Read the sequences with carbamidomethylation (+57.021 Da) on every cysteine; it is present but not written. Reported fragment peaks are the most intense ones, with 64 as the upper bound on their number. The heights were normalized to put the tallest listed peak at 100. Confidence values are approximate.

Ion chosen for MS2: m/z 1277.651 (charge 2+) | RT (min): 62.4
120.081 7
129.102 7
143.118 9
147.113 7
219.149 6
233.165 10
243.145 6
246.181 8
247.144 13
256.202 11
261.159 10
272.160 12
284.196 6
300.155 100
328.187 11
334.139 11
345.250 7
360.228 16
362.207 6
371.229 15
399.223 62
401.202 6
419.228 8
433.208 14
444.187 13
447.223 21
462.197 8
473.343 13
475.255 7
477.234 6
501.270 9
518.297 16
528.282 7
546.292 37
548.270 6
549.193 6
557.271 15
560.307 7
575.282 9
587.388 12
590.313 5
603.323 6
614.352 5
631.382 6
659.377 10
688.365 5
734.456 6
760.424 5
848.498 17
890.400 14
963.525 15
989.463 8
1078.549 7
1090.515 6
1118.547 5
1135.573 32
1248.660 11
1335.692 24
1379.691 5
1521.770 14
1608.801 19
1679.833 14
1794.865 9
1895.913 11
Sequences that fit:
1. ADIVFLTDASWSIGDDNFNKVVK | 99%
PTMs: none; From protein: Collagen alpha-1(XII) chain (COL12A1, Q99715); Position in protein: 2322-2344; Species: Homo sapiens; Order not shown by the fragments: A1-I3
Peaks accounted for:
immonium F 120.081
y1-H2O 129.102
y1 147.113
VF-CO internal 219.149
FL-CO internal 233.165
NK internal 243.145
y2 246.181
VF internal 247.144
FL internal 261.159
a3 272.160
b3 300.155
DIV internal 328.187
y3 345.250
IVF internal 360.228
FLT internal 362.207
a4 371.229
b4 399.223
LTDA internal 401.202
y4 473.343
DIVF internal 475.255
FLTD internal 477.234
a5 518.297
b5-H2O 528.282
b5 546.292
y5 587.388
a6 631.382
b6 659.377
y6 734.456
b7 760.424
y7 848.498
y8 963.525
y9 1078.549
y10-NH3 1118.547
y10 1135.573
y11 1248.660
y12 1335.692
y13 1521.770
y14 1608.801
y15 1679.833
y16 1794.865
y17 1895.913

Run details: Source organism: Homo sapiens. Digestion protease: trypsin. Fragmentation type: HCD.